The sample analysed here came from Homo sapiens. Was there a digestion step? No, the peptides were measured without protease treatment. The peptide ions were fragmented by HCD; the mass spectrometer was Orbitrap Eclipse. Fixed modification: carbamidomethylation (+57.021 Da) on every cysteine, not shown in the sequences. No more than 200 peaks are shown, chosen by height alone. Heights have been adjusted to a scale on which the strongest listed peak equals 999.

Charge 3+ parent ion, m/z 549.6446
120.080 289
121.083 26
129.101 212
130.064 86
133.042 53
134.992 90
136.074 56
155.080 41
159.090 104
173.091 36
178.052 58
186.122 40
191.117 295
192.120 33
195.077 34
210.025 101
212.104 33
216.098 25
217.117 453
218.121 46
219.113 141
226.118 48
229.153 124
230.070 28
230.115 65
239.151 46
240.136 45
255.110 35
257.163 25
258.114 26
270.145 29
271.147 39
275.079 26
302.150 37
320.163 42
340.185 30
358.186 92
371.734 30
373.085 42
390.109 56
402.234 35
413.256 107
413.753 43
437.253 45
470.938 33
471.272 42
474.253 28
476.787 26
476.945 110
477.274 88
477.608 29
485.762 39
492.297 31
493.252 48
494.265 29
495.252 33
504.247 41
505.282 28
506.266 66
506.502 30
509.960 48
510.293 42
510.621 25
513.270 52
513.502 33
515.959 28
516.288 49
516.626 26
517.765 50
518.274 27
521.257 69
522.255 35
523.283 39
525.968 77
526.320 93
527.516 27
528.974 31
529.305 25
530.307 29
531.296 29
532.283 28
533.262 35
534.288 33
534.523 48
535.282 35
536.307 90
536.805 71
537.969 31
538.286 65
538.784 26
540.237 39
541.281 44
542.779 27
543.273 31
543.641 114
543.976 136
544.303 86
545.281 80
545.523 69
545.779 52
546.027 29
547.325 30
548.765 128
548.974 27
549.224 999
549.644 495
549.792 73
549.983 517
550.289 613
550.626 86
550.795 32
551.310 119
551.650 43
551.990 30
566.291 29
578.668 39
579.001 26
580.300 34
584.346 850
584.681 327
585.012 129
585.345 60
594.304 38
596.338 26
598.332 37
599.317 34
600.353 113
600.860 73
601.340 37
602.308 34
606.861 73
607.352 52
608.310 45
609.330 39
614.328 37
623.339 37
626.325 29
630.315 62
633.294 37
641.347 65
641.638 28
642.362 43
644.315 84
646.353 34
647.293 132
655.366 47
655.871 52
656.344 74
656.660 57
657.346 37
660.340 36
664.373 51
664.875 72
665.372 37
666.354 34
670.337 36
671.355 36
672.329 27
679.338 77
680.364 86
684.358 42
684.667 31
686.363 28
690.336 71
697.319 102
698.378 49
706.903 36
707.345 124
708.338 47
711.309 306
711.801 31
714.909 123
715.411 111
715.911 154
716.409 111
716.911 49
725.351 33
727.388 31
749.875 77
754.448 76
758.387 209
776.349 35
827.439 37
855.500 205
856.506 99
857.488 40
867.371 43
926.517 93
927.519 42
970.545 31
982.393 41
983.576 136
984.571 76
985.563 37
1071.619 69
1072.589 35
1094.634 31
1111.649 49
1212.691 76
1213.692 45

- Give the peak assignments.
  217.117  y2 +PT
402.234  y4 +GK
371.734  y7++ +RLA
857.488  y8 +D
1071.619  y10 +TI
536.307  y10++
600.353  y11++ +K
714.909  y13++ +TQ
476.945  y13+++
525.968  y14+++ +F
219.113  b2 +AF
320.163  b3 +T
531.296  b9++
623.339  b11++ +LA
715.911  b13++ +GK
476.787  y9-H2O++
655.871  y12-NH3++
302.150  b3-H2O
660.340  b6-NH3
706.903  b13-H2O++
191.117  a2
543.641  precursor-H2O+++
543.976  precursor-NH3+++
549.644  precursor+++
257.163  internal-AGK
120.080  immonium F
121.083  immonium F M+1
192.120  a2 M+1
218.121  y2 M+1
536.805  y10++ M+1
549.983  precursor+++ M+1
600.860  y11++ M+1
715.411  y13++ M+1
716.409  b13++ M+1
716.911  b13++ M+2

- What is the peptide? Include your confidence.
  {"AFTQKTIDRLAGKPT": "99%"}